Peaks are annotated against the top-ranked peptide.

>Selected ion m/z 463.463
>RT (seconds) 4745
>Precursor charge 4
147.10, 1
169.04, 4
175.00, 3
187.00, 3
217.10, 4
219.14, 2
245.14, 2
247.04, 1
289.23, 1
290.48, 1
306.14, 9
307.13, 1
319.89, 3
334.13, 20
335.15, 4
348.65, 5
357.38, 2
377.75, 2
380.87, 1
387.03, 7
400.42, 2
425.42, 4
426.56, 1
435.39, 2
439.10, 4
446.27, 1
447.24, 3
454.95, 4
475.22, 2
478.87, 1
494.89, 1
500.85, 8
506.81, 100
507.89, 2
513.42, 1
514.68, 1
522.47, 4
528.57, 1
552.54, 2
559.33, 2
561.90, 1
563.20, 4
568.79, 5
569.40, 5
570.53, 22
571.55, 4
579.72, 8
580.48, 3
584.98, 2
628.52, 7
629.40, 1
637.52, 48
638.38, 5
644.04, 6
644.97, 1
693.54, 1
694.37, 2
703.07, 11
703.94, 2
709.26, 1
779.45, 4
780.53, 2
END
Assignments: 506.81 [y13(3+)]; 637.52 [y11(2+)]; 334.13 [b2]; 703.07 [y12(2+)]; 306.14 [a2]; 579.72 [y10(2+)]; 522.47 [y9(2+)]; 175.00 [y1]; 447.24 [b3]
Peptide: FWLMDDSSHTGVHYR
ID confidence: 0.99
Runners-up: n/a
Modifications: none | Matched intensity: 56% | Bond coverage: 6 of 14 | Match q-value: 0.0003 | Precursor neutral mass: 1849.823 Da | Stretches of unproven order: F1-W2, S7-Y14

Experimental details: The digest was prepared with trypsin. Spectra from LTQ Orbitrap, fragmentation method CID. The fragment scans are low resolution (about ±0.5 m/z).